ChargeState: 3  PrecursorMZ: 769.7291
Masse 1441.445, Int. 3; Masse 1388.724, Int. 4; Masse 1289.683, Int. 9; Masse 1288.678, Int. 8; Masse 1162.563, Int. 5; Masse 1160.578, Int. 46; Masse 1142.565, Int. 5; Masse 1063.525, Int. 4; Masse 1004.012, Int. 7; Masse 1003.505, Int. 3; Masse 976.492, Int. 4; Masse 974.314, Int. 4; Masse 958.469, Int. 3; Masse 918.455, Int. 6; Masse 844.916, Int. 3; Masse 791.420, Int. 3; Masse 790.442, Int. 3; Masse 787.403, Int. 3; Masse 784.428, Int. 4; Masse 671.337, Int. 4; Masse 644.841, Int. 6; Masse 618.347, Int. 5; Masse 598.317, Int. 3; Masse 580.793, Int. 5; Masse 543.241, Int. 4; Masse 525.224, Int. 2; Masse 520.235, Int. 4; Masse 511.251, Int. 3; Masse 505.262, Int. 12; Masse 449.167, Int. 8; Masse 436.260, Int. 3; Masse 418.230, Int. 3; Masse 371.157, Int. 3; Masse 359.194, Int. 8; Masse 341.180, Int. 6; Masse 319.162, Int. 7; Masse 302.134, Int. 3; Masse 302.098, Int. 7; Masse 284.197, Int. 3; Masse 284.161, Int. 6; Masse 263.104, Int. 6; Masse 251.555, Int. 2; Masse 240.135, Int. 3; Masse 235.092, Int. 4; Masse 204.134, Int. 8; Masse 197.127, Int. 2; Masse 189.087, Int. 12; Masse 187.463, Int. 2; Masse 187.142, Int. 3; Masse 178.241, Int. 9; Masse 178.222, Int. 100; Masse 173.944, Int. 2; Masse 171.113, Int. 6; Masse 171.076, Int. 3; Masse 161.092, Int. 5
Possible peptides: {"STLGIFDADVKPSGETAISVDGK": "almost certain"}
Chemical formula: C100H163N25O37 | Calculated monoisotopic mass: 2306.1642 Da | Error: +0.6 ppm | Bonds covered: 15 of 22 | Neutral mass: 2306.165 Da | Cleavage: one end was not made by the enzyme | Order not shown by the fragments: S1-T2, A8-V10, G14-A17, G22-K23
Ions assigned:
204.134,y2 +GK
319.162,y3 +D
418.230,y4 +V
505.262,y5 +S
618.347,y6 +I
976.492,y10
1063.525,y11 +S
1160.578,y12 +P
580.793,y12++
1288.678,y13 +K
644.841,y13++
787.403,y16++ +ADV
844.916,y17++ +D
918.455,y18++ +F
1003.505,y20++ +GI
189.087,b2 +ST
359.194,b4 +LG
302.134,y3-NH3
1142.565,y12-H2O
171.076,b2-H2O
284.161,b3-H2O
341.180,b4-H2O
161.092,a2
171.113,int. LG
263.104,int. FD
284.197,int. LGI
302.098,int. DAD
371.157,int. PSGE
449.167,int. FDAD
543.241,int. PSGETA
1004.012,y20++ isotope
1289.683,y13 isotope

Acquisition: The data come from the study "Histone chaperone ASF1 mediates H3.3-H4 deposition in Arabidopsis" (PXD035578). The biological source of the sample is Arabidopsis thaliana. Sample conditions: strain: Col-0; method: IP-MS, 140 min gradient, Orbitrap. Cleaved with trypsin. Fragment ions were generated by HCD.